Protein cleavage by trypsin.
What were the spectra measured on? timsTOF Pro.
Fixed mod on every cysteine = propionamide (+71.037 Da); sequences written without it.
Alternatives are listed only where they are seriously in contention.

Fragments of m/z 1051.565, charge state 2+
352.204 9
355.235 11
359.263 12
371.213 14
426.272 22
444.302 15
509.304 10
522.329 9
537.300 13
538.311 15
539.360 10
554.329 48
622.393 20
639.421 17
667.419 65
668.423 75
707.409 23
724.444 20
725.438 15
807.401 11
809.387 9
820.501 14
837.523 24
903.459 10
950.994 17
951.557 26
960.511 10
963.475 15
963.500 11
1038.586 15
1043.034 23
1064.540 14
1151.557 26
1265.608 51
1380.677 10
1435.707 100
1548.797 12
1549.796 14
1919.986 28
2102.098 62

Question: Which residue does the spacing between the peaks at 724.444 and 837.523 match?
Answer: The separation is 113.079, consistent with leucine or isoleucine (L/I) at residue mass 113.084.

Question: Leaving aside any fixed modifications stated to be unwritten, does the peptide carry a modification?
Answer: No, nothing to report.

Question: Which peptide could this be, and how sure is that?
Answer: AILQQLGLNSTCDDSILVK
Certainty: 99%

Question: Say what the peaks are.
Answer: 359.263 -> y3, 963.475 -> y8, 1064.540 -> y9, 1151.557 -> y10, 1265.608 -> y11, 1435.707 -> y13, 1548.797 -> y14, 426.272 -> b4, 554.329 -> b5, 667.419 -> b6, 724.444 -> b7, 837.523 -> b8, 951.557 -> b9, 1038.586 -> b10, 950.994 -> y17-NH3++, 537.300 -> b5-NH3, 707.409 -> b7-NH3, 820.501 -> b8-NH3, 639.421 -> a6, 1043.034 -> p-NH3++, 355.235 -> ILQ internal, 1549.796 -> y14 isotope

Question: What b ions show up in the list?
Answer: b4, b5, b6, b7, b8, b9 and b10.

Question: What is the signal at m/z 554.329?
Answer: At m/z 554.329 the ion is b5, which denotes the first 5 residues (AILQQ), charge 1+.

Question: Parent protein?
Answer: Hexokinase-1 (HK1, P19367), residues 802 to 820.